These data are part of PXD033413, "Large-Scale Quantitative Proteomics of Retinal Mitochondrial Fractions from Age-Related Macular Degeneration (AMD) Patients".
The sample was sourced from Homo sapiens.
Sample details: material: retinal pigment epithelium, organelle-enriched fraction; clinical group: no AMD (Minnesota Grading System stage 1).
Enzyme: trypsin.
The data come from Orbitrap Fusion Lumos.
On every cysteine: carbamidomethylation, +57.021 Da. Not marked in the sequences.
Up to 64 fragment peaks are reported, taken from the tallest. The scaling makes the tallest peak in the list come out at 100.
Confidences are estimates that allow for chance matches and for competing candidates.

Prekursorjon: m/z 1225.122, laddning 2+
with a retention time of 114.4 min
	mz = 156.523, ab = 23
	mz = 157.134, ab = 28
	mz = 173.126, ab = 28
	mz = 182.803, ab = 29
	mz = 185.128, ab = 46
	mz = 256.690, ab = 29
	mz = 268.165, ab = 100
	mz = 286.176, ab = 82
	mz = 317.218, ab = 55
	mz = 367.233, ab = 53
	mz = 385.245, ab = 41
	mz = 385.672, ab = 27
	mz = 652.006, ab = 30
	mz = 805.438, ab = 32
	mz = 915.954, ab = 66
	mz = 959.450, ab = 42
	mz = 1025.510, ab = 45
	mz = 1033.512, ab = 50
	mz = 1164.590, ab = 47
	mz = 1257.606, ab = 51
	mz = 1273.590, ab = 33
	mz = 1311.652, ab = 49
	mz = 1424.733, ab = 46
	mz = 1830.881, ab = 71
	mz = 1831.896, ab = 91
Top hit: AITVFSPDGHLFQVEYAQEAVK
Conf.: 0.90
Molecular formula: C113H169N27O34
Theoretical neutral mass: 2448.2325 Da
Intensity explained: 69%
Bond coverage: 8 of 21
Observed mass: 2448.229 Da
Order not fixed by the main ion series: A1-I2, F5-S6, P7-H10, Q13-E19, A20-K22
Ion assignments: a2 (157.134); b2 (185.128); b3-H2O (268.165); b3 (286.176); y3 (317.218); b4-H2O (367.233); b4 (385.245); y16++ (915.954); b10 (1025.510); y10 (1164.590); y11 (1311.652); y12 (1424.733); y16 (1830.881); y16 isotope (1831.896)